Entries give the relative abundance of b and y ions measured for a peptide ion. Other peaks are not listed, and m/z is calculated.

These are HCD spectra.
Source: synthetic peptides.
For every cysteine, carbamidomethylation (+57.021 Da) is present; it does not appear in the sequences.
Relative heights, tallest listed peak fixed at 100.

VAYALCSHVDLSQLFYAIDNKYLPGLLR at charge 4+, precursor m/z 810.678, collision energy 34
171.1128 (61.8) = b2
175.1190 (21.4) = y1
278.1843 (6.4) = y5 2+
288.2030 (6.1) = y2
334.1761 (21.0) = b3
405.2133 (8.0) = b4
458.3085 (4.8) = y4
480.3055 (5.8) = y8 2+
537.3269 (10.0) = y9 2+
555.3613 (100.0) = y5
594.8404 (3.9) = y10 2+
651.3824 (10.0) = y11 2+
668.4454 (37.0) = y6
686.9010 (16.5) = y12 2+
768.4327 (14.6) = y13 2+
825.7847 (5.2) = y21 3+
831.5087 (56.8) = y7
841.9669 (24.3) = y14 2+
898.5089 (17.7) = y15 2+
908.1389 (8.4) = y23 3+
945.8336 (5.5) = y24 3+
959.6036 (13.3) = y8
969.5126 (10.2) = y25 3+
1006.0542 (7.7) = y17 2+
1023.8671 (9.1) = y26 3+
1062.5962 (4.7) = y18 2+
1073.6466 (15.9) = y9
1120.1097 (11.5) = y19 2+
1169.6439 (6.3) = y20 2+
1188.6736 (32.5) = y10
1238.1733 (5.1) = y21 2+
1281.6893 (7.1) = y22 2+
1301.7576 (17.3) = y11
1372.7947 (19.8) = y12
1535.8580 (12.1) = y13
1682.9265 (3.9) = y14

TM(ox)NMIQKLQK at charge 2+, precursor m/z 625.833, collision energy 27
147.1128 (40.5) = y1
249.0903 (58.5) = b2
275.1714 (28.0) = y2
363.1333 (26.5) = b3
388.2554 (12.8) = y3
494.1738 (33.3) = b4
516.3504 (25.1) = y4
552.7806 (11.5) = b9 2+
575.3096 (35.4) = y9 2+
607.2578 (9.7) = b5
644.4090 (49.5) = y5
735.3164 (11.9) = b6
757.4930 (51.7) = y6
888.5335 (8.8) = y7
976.4954 (24.0) = b8
1002.5765 (100.0) = y8
1104.5540 (11.7) = b9

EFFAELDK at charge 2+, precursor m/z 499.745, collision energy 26
147.1128 (8.0) = y1
262.1397 (21.7) = y2
277.1183 (11.9) = b2
288.1554 (0.6) = y5 2+
361.6896 (36.4) = y6 2+
375.2238 (33.6) = y3
424.1867 (1.0) = b3
435.2238 (2.0) = y7 2+
495.2238 (0.2) = b4
504.2664 (53.2) = y4
575.3035 (100.0) = y5
722.3719 (78.4) = y6
869.4404 (2.9) = y7

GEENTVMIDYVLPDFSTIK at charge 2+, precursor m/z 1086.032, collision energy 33
147.1128 (3.4) = y1
187.0713 (10.5) = b2
260.1969 (2.5) = y2
316.1139 (7.5) = b3
361.2445 (6.2) = y3
430.1569 (5.9) = b4
448.2766 (13.2) = y4
531.2045 (13.5) = b5
595.3450 (26.8) = y5
630.2729 (8.6) = b6
710.3719 (3.6) = y6
761.3134 (4.2) = b7
771.3997 (1.8) = y13 2+
807.4247 (100.0) = y7
874.3975 (2.5) = b8
920.5088 (38.5) = y8
989.4244 (1.4) = b9
1019.5771 (14.6) = y9
1182.6405 (14.3) = y10
1251.5562 (0.5) = b11
1297.6675 (25.9) = y11
1410.7515 (14.1) = y12
1541.7920 (15.2) = y13
1640.8604 (2.6) = y14
1741.9081 (0.4) = y15